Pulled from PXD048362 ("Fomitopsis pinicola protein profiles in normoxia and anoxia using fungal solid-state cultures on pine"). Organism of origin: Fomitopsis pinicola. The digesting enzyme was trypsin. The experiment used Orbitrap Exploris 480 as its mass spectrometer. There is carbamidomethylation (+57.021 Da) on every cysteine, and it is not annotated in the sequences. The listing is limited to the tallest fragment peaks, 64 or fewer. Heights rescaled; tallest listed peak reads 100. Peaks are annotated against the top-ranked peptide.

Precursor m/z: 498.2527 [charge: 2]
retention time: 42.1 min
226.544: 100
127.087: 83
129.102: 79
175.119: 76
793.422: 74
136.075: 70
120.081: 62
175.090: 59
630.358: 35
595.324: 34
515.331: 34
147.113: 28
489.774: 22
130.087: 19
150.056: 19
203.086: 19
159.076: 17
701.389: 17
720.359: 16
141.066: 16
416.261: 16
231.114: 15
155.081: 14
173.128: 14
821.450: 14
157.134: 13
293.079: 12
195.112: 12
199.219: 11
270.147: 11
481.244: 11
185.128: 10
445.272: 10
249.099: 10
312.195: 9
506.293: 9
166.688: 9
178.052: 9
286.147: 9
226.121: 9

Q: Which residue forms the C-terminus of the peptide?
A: The residue is arginine (R).

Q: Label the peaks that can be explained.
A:
136.075	imm. Y
175.090	a2
175.119	y1
203.086	b2
416.261	y3
515.331	y4
630.358	y5
793.422	y6

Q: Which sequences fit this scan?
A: AMYDVIQR (prob. 0.99)

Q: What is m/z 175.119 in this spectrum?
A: The peak at m/z 175.119 is y1: the last residue (R), charge 1+.

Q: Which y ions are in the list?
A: y1, y3, y4, y5 and y6.

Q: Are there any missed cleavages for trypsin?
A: No site was missed.